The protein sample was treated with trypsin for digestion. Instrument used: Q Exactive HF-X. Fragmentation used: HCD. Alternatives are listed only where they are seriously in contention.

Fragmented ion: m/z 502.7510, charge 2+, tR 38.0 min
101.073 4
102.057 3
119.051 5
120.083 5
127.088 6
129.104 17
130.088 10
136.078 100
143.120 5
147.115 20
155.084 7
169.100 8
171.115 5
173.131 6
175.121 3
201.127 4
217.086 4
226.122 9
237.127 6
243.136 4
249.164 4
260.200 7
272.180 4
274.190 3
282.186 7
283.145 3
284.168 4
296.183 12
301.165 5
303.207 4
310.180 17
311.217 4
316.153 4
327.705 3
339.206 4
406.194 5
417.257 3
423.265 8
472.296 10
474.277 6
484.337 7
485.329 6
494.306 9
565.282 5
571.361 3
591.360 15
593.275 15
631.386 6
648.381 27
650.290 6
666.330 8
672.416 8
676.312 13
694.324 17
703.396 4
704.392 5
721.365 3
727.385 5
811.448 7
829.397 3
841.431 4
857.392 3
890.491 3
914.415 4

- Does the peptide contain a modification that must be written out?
  No, none.

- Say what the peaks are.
  y1 +K at 147.115; y3 +GV at 303.207; y6 +NFY at 727.385; y7 +N at 841.431; y1-NH3 at 130.088; F immonium at 120.083; Y immonium at 136.078

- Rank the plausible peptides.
    YNNFYGVK: 0.95

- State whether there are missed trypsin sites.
  Missed cleavages: none.

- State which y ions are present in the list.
  y1, y3, y6 and y7.

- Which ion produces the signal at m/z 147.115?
  That's y1 at m/z 147.115, in other words the last residue (K), charge 1+.

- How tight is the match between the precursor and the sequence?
  Error +11.1 ppm vs. calculated m/z 502.7454.